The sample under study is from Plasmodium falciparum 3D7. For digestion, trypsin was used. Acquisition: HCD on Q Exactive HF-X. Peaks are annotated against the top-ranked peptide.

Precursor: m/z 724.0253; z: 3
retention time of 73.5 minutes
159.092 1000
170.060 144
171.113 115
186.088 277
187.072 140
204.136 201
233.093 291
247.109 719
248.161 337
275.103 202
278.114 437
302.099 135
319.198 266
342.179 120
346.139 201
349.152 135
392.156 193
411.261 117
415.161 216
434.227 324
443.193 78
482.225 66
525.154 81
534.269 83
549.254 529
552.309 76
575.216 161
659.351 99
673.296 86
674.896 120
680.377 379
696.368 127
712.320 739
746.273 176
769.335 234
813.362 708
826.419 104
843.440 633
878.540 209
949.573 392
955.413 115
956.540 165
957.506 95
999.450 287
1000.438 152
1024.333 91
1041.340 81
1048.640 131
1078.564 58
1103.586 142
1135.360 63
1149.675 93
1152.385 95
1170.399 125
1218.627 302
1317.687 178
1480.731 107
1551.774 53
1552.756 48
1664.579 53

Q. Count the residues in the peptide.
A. Its length is 18 residues.

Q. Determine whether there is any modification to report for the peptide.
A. No reportable modification.

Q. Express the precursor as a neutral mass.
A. Result 2169.054 Da; calc: (m/z − 1.00728) × 3.

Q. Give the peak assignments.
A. y7 843.440, b2 278.114, y6 680.377, y10 1218.627, b3 392.156, y11 1317.687, y9 1103.586, internal NAY 349.152, internal NNL 342.179, y12 1480.731, y7-NH3 826.419, y11²⁺ 659.351, b6-NH3 673.296, y4 552.309, y13 1551.774

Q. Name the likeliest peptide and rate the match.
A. YNNLNAYVDFIYGANKYK
Confidence: high, 99%

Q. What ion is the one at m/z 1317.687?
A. The signal at m/z 1317.687 corresponds to y11, namely the last 11 residues (VDFIYGANKYK), charge 1+.

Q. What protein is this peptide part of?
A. Tudor staphylococcal nuclease (PF3D7_1136300, Q8II01), residues 682 to 699.

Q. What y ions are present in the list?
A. y4, y6, y7, y9, y10, y11, y12 and y13.

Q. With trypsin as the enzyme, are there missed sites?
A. 1 left uncut: after K16.